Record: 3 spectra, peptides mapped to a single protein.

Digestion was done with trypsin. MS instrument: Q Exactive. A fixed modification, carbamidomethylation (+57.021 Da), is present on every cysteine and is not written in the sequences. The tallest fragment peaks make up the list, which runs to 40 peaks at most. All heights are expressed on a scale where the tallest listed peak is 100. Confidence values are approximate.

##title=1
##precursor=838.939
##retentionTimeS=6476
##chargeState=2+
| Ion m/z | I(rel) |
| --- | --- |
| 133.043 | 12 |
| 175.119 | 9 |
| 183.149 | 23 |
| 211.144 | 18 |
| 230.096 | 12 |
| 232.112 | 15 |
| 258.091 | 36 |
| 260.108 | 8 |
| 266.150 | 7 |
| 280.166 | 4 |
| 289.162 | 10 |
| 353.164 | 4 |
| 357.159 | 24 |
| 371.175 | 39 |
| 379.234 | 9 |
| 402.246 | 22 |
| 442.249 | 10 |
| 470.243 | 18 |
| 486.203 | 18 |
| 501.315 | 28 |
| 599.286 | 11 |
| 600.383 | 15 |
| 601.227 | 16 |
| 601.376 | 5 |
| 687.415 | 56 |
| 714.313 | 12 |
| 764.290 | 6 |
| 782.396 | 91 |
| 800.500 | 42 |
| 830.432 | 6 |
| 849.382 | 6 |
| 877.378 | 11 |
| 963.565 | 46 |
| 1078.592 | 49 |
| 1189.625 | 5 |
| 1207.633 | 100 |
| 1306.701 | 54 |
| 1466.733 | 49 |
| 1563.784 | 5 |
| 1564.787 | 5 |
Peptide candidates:
1. LPCVEDYLSVVLNR (confidence 0.99)
Assigned peaks:
133.043,Imm-C(cam)
175.119,y1
183.149,a2
211.144,b2
230.096,int. PC-CO
232.112,int. CV-CO
258.091,int. PC
260.108,int. CV
289.162,y2
353.164,b3-H2O
357.159,int. PCV
371.175,b3
402.246,y3
442.249,a4
470.243,b4
486.203,int. PCVE
501.315,y4
599.286,b5
600.383,y5
601.227,int. PCVED
687.415,y6
714.313,b6
764.290,int. PCVEDY
782.396,y13(2+)
800.500,y7
830.432,parent-NH3(2+)
849.382,a7
877.378,b7
963.565,y8
1078.592,y9
1189.625,y10-H2O
1207.633,y10
1306.701,y11
1466.733,y12
1563.784,y13
1564.787,y13 iso1

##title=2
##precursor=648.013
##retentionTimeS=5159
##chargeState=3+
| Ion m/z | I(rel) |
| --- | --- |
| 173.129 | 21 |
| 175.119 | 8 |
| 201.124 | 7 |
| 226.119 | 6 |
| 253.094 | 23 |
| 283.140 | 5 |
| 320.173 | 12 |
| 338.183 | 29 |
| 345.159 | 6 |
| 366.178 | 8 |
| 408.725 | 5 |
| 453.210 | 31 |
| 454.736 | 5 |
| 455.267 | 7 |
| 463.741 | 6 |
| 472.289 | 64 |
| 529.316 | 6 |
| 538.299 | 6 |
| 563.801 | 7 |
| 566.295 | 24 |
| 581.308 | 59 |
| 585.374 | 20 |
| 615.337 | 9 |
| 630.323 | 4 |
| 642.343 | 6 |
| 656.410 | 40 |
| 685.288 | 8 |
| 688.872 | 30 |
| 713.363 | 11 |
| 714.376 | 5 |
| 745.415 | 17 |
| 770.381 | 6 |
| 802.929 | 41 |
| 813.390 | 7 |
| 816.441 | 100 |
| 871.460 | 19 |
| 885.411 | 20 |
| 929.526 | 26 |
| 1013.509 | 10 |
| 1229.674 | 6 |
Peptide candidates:
1. SLHDIFGDKICALPSLR (confidence 0.99)
Assigned peaks:
173.129,a2
175.119,y1
201.124,b2
253.094,int. HD
320.173,b3-H2O
338.183,b3
345.159,int. ICA
366.178,int. LHD
408.725,y7(2+)
453.210,b4
455.267,y4-NH3
472.289,y4
529.316,y9(2+)
538.299,a5
563.801,b10(2+)
566.295,b5
581.308,y15(3+)
585.374,y5
615.337,y11(2+)
642.343,parent-NH3(3+)
656.410,y6
688.872,y12(2+)
713.363,b6
745.415,y13(2+)
770.381,b7
802.929,y14(2+)
816.441,y7
871.460,y15(2+)
885.411,b8
929.526,y8
1013.509,b9
1229.674,y11

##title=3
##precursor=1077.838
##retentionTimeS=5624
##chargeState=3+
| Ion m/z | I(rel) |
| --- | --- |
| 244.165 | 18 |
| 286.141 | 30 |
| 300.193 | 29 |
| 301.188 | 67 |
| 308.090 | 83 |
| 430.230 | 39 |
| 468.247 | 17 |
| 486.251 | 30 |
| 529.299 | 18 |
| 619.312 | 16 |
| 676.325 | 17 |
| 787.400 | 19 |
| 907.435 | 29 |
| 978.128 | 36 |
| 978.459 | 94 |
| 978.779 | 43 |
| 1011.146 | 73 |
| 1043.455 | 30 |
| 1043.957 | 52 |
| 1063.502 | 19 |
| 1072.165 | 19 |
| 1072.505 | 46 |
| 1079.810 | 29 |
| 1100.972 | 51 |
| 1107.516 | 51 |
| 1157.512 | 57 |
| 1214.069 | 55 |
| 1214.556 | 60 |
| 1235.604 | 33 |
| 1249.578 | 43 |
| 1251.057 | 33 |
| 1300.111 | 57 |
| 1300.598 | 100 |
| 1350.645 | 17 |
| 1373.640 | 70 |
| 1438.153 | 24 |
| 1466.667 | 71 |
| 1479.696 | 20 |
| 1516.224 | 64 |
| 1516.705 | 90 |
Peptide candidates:
1. TVVGEFTALLDKCCSAEDKEACFAVEGPK (confidence 0.99)
Assigned peaks:
244.165,y2
286.141,int. VGE
300.193,b3
301.188,y3
430.230,y4
468.247,b5-H2O
486.251,b5
529.299,y5
787.400,b8-H2O
907.435,y8
978.459,y9
1043.455,y18(2+)
1043.957,y18(2+) iso1
1072.165,parent-NH3(3+)
1072.505,parent-NH3(3+) iso1
1100.972,y19(2+)
1107.516,y10
1157.512,y20(2+)
1214.069,y21(2+)
1235.604,y11
1249.578,y22(2+)
1300.111,y23(2+)
1350.645,y12
1373.640,y24(2+)
1438.153,y25(2+)
1466.667,y26(2+)
1479.696,y13
1516.224,y27(2+)

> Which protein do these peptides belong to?
Albumin (ALB, P49065, Oryctolagus cuniculus).

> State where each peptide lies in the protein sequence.
SLHDIFGDKICALPSLR (89-105), LPCVEDYLSVVLNR (470-483), TVVGEFTALLDKCCSAEDKEACFAVEGPK (570-598).

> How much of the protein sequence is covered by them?
Covered residues: 60/608 (10%).